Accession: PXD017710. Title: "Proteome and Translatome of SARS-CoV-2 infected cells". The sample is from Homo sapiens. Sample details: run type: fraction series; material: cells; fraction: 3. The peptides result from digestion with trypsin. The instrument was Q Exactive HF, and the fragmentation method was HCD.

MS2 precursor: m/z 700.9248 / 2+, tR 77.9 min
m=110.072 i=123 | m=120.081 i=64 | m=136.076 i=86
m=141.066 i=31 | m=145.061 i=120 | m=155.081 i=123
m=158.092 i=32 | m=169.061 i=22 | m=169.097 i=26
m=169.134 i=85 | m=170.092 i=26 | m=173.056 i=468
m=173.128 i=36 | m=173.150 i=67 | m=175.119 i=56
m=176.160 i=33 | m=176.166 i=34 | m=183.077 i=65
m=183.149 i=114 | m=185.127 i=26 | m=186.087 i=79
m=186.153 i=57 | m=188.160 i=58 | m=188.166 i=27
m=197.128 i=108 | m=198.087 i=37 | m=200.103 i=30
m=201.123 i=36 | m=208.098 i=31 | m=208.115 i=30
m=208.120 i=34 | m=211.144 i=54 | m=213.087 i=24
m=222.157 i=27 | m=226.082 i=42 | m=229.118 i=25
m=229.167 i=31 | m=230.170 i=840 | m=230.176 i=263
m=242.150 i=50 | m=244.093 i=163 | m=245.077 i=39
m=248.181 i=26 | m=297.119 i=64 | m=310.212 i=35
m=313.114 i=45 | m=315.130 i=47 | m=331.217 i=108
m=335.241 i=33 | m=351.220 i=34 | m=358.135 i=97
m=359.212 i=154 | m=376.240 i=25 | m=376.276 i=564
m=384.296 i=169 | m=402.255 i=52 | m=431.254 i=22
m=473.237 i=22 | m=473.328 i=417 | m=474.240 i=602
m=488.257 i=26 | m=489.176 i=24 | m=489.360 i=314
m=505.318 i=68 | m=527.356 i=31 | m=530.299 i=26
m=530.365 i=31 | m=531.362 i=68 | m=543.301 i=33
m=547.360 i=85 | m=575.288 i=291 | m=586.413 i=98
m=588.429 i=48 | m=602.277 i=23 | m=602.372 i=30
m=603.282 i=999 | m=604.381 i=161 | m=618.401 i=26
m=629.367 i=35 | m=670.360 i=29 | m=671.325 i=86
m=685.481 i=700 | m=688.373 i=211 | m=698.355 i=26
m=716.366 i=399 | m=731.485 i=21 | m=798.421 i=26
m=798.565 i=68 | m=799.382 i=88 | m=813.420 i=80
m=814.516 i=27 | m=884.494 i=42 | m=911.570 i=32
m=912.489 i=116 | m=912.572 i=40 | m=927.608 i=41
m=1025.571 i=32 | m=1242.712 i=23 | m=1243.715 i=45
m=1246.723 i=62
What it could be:
1) [TMT6plex]-EDEIPVLK[TMT6plex] (prob. 99%)
Molecular formula: C58[13C]8H111N11[15N]2O19
Monoisotopic mass: 1399.8328 Da
Error: +1.6 ppm
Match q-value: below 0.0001
Protein match: Eukaryotic translation initiation factor 5B (EIF5B, O60841)
Position in protein: 953-960
Neutral mass: 1399.835 Da
Order taken from the database: none
Peak annotations:
* 376.276 = y1
* 489.360 = y2
* 588.429 = y3
* 685.481 = y4
* 798.565 = y5
* 927.608 = y6
* 359.212 = b1
* 474.240 = b2
* 603.282 = b3
* 716.366 = b4
* 813.420 = b5
* 912.489 = b6
* 1025.571 = b7
* 698.355 = b4-H2O
* 331.217 = a1
* 575.288 = a3
* 688.373 = a4
* 884.494 = a6
* 169.134 = int PV-CO
* 183.149 = int IP-CO
* 197.128 = int PV
* 211.144 = int IP
* 245.077 = int DE
* 310.212 = int IPV
* 230.170 = whole tag